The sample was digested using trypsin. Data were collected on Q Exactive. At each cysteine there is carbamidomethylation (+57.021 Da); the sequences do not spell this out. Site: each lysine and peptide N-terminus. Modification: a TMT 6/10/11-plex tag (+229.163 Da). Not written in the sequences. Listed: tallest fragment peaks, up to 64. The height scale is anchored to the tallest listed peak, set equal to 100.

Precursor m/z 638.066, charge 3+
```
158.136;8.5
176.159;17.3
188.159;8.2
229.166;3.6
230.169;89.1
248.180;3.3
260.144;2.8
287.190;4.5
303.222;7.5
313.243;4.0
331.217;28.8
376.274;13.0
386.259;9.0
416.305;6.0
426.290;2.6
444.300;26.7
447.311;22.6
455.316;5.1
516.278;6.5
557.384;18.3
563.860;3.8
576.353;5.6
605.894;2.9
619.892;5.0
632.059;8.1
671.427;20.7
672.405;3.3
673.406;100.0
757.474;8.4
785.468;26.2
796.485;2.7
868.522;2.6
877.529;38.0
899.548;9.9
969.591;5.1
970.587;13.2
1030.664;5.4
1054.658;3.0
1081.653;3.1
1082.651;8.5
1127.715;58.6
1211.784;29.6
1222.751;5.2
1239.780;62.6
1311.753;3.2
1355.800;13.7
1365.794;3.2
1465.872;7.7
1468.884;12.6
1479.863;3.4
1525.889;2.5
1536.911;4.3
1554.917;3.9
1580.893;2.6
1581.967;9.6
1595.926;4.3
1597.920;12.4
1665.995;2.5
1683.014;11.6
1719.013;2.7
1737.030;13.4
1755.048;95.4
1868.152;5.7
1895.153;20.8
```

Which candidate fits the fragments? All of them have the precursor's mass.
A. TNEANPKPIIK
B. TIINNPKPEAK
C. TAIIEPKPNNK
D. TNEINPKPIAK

The answer is B.

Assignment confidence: confident, 99%
Interpreted peaks:
673.406: y4
230.169: cleaved tag
1239.780: b7
1127.715: y6
1211.784: a7
331.217: b1
444.300: b2
785.468: b5
447.311: y2
671.427: b4
557.384: b3
1355.800: y8
376.274: y1
1468.884: y9
1581.967: y10
757.474: a5
632.059: prec-H2O^3+
1465.872: b9
303.222: a1
416.305: a2
576.353: y3
1030.664: y5
1222.751: b7-NH3
455.316: PK internal
1536.911: b10
426.290: b2-H2O